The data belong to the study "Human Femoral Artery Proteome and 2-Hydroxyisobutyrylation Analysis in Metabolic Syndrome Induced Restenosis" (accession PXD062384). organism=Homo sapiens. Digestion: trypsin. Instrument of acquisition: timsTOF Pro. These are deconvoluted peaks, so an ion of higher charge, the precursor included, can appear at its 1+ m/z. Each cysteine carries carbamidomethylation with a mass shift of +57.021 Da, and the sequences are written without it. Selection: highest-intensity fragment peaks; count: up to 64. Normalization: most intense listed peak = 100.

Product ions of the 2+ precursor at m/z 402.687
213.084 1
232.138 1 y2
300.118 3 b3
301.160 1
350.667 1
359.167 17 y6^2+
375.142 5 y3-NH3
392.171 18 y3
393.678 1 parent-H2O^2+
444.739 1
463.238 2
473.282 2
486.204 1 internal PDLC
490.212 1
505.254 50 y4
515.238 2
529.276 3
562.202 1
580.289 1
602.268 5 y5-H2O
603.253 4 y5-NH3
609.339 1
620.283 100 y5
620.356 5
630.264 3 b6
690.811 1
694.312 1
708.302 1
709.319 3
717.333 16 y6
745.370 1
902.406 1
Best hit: SPDLCGR 0.99
Share of listed intensity explained: 88%; Bond coverage: 6 of 6; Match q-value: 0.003; Source protein: Fibrillin-1 (FBN1, P35555); Protein's organism: Homo sapiens; Precursor neutral mass: 803.359 Da; Residues whose order the peaks leave open: none